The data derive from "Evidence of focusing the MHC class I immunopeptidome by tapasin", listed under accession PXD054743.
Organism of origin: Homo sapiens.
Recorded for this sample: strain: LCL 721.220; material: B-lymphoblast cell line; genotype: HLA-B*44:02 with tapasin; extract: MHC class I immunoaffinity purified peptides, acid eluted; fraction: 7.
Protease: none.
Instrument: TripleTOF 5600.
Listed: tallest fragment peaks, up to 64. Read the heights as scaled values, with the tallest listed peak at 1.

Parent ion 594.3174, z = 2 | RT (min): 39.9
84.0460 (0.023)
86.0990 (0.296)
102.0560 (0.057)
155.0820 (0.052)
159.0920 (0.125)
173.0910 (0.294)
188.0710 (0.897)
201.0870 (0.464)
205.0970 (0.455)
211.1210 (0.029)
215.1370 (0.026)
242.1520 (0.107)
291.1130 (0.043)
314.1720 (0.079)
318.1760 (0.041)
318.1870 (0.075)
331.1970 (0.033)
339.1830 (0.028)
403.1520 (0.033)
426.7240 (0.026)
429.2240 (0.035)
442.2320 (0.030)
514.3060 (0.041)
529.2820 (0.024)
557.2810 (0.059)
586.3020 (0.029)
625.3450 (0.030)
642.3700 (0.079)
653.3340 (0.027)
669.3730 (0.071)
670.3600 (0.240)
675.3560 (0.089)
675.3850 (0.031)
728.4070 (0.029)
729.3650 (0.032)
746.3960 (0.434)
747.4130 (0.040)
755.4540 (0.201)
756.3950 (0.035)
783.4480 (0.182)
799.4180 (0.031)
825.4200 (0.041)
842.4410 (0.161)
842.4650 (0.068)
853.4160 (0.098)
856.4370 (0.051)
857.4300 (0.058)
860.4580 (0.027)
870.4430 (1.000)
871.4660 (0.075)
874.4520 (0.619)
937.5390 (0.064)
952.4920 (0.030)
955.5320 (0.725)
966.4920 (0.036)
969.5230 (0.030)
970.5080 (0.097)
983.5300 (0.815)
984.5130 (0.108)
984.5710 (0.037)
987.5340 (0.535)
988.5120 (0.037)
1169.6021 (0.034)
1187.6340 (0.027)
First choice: AELQARSNIW 0.99
Modifications: none
Chemical formula: C52H82N16O16
Bonds covered: 8 of 9
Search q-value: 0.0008
Protein match: Apoptosis-inducing factor 1, mitochondrial (AIFM1, O95831)
Taxon: Homo sapiens
Residues the ladder does not order: A1-E2
Marked peaks: 86.10 (immonium L/I) | 102.06 (immonium E) | 159.09 (immonium W) | 173.09 (a(2)) | 201.09 (b(2)) | 205.10 (y(1)) | 242.15 (internal-LQ) | 314.17 (b(3)) | 318.18 (y(2)) | 426.72 (b(8)-18^2+) | 429.22 (y(7)-17^2+) | 442.23 (b(4)) | 669.37 (b(6)) | 675.36 (y(5)) | 728.41 (a(7)) | 729.37 (y(6)-17) | 746.40 (y(6)) | 756.40 (b(7)) | 853.42 (b(8)-17) | 856.44 (y(7)-18) | 857.43 (y(7)-17) | 870.44 (b(8)) | 874.45 (y(7)) | 955.53 (a(9)) | 966.49 (b(9)-17) | 969.52 (y(8)-18) | 970.51 (y(8)-17) | 983.53 (b(9)) | 987.53 (y(8))